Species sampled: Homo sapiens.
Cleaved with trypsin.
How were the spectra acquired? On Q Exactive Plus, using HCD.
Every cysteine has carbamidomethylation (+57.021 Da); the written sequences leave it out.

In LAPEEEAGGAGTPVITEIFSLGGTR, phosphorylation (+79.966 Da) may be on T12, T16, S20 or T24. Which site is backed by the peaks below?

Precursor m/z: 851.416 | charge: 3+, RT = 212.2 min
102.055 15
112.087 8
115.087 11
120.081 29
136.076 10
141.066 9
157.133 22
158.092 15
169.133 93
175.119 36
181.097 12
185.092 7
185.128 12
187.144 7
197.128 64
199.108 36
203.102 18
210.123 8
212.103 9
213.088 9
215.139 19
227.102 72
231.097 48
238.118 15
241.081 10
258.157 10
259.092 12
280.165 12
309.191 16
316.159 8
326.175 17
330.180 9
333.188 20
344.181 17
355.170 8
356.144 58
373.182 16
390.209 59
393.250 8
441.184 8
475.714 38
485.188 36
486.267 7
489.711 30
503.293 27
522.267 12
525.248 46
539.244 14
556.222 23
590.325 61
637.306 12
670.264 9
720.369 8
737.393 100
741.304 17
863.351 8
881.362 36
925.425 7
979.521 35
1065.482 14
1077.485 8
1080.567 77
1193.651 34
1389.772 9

Site: T12. Peptide: LAPEEEAGGAGT[Phospho]PVITEIFSLGGTR. y10 at 1080.567, y11 at 1193.651 and y13 at 1389.772 will fit T12 but will not fit T16. T12 accounts for y6 at 590.325, y7 at 737.393 and y10 at 1080.567, which S20 cannot do. When tested against y6 at 590.325, y7 at 737.393 and y10 at 1080.567, the placement at T12 holds and the placement at T24 does not.

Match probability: 0.99
Assignments: 102.06 (immonium E), 112.09 (immonium R-NH3), 120.08 (immonium F), 157.13 (a2), 158.09 (y1-NH3), 175.12 (y1), 185.13 (b2), 258.16 (y2-H2O), 316.16 (y3-NH3), 333.19 (y3), 344.18 (int. ITE), 356.14 (int. PEE), 373.18 (y4-NH3), 390.21 (y4), 485.19 (int. PEEE), 486.27 (y5-NH3), 503.29 (y5), 556.22 (int. PEEEA), 590.33 (y6), 720.37 (y7-NH3), 737.39 (y7), 925.43 (b10), 979.52 (y9), 1065.48 (b12-H3PO4), 1080.57 (y10), 1193.65 (y11), 1389.77 (y13)